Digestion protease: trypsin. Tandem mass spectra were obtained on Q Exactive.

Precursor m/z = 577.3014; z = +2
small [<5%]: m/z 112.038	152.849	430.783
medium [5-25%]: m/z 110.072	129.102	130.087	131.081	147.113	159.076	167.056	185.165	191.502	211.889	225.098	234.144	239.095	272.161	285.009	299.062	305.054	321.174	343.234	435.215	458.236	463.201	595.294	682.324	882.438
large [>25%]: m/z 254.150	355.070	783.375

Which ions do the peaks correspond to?
147.113: y1
234.144: y2
321.174: y3
458.236: y4
595.294: y5
682.324: y6
783.375: y7
882.438: y8
159.076: b2
272.161: b3
129.102: y1-H2O
130.087: y1-NH3
254.150: b3-H2O
131.081: a2
225.098: int(SH)
463.201: int(TSHH)
110.072: H immonium

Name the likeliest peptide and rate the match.
GTLVTSHHSSK
Chance of being right: 99%
Lower-ranked matches: none